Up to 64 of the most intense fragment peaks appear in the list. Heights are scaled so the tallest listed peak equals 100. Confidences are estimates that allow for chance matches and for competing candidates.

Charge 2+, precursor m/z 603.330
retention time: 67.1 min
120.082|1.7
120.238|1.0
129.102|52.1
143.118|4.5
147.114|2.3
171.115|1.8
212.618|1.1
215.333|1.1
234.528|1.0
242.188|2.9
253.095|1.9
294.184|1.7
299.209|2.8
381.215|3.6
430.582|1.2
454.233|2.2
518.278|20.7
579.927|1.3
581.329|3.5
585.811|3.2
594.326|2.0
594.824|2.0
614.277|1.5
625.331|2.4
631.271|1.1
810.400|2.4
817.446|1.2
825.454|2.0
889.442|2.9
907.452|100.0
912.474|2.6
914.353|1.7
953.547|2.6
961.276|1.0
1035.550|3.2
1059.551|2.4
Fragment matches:
ion	m/z
y(1)	147.114
y(2)	294.184
y(3)	381.215
y(5)	581.329
y(7)	810.400
y(8)	907.452
y(8)++	454.233
y(9)	1035.550
y(9)++	518.278
b(2)	171.115
b(3)	299.209
b(6)	625.331
b(8)	825.454
b(9)	912.474
b(10)	1059.551
y(1)-H2O	129.102
y(8)-H2O	889.442
a(2)	143.118
prec-H2O++	594.326
prec-NH3++	594.824
int LK	242.188
int PNDTVS	614.277
immonium F	120.082
Matches:
  GLKPNDTVSFK: 99%
PTMs: none
Explained intensity: 92%
Cleavages seen: 7 of 10
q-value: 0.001
Species: Saccharomyces cerevisiae
Measured neutral mass: 1204.645 Da
Cleavage: one end was not made by the enzyme
Order taken from the database: G1-L2, N5-D6, T7-V8

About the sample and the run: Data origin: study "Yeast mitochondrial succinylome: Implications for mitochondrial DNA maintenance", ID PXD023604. The sample under study is from Saccharomyces cerevisiae. Enzymatic digestion was performed using trypsin. Tandem mass spectra were obtained on LTQ Orbitrap Elite by means of HCD fragmentation.